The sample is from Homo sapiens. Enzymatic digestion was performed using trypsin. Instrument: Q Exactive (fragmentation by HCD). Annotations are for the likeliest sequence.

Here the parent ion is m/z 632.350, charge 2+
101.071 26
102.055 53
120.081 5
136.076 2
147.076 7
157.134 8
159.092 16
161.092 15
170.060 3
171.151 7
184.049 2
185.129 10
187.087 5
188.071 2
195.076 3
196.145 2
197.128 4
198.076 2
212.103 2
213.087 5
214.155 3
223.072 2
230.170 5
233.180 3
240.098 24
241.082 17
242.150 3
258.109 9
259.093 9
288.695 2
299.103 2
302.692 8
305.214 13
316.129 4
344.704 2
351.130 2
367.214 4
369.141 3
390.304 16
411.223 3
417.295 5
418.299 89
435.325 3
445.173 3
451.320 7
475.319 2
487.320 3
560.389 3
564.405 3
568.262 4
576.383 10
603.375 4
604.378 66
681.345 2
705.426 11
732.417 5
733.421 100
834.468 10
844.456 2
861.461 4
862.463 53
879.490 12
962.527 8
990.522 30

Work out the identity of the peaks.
[(161.09, "y2 +AA"), (418.30, "b1 +[TMTpro]-L"), (604.38, "b2 +W"), (733.42, "b3 +E"), (862.46, "b4 +E"), (990.52, "b5 +Q"), (844.46, "b4-H2O"), (390.30, "a1"), (576.38, "a2"), (705.43, "a3"), (834.47, "a4"), (962.53, "a5"), (157.13, "int. LA-CO"), (185.13, "int. LA"), (214.16, "int. QL-CO"), (240.10, "int. EQ-H2O"), (241.08, "int. EE-H2O"), (242.15, "int. QL"), (258.11, "int. EQ"), (259.09, "int. EE"), (316.13, "int. WE"), (445.17, "int. WEE"), (101.07, "Q immonium"), (102.06, "E immonium"), (159.09, "W immonium"), (305.21, "cleaved tag")]

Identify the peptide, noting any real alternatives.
{"[TMTpro]-LWEEQLAA": "98%"}

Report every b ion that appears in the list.
b1, b2, b3, b4 and b5.